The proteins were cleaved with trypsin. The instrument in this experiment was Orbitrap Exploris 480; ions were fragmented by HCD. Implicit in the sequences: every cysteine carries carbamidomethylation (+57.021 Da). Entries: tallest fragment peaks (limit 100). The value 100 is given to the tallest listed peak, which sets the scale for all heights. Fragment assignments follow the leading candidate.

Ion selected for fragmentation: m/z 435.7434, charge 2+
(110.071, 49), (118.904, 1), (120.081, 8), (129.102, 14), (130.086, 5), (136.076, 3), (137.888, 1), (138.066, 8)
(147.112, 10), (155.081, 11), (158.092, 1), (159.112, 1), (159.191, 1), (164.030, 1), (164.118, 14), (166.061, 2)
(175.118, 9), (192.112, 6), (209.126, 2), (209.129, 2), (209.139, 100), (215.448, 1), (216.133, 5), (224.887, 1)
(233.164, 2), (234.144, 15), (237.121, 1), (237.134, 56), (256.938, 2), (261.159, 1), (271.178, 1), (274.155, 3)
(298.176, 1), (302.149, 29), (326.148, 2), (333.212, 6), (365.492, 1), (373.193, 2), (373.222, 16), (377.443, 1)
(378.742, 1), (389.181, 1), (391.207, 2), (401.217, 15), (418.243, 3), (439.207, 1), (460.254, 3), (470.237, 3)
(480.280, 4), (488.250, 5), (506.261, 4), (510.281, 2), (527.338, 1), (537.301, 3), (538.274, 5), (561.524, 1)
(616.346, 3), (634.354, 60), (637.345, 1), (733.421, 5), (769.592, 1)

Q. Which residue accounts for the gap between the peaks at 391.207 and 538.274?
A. Spacing 147.067 -> phenylalanine (F), residue mass 147.068.

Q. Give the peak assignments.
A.
147.11,y(1) +K
234.14,y(2) +S
333.21,y(3) +V
480.28,y(4) +F
537.30,y(5) +G
634.35,y(6) +P
733.42,y(7) +V
237.13,b(2) +HV
391.21,b(4) +PG
538.27,b(5) +F
637.35,b(6) +V
129.10,y(1)-H2O
130.09,y(1)-NH3
216.13,y(2)-H2O
616.35,y(6)-H2O
373.19,b(4)-H2O
209.14,a(2)
510.28,a(5)
155.08,internal PG
302.15,internal PGF
401.22,internal VPGF
488.25,internal PGFVS
110.07,immonium H
120.08,immonium F

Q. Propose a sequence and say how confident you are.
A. {"HVPGFVSK": "near certain"}

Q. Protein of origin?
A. Glutaredoxin-dependent peroxiredoxin (DARMORV10_A09P46040.1, A0A816PEI4, Brassica napus), residues 121 to 128 (other genes whose proteins hold it: 3).

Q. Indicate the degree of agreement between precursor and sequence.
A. Since the calculated m/z is 435.7452, the error works out to -4.2 ppm.

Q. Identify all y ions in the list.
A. y1, y2, y3, y4, y5, y6 and y7.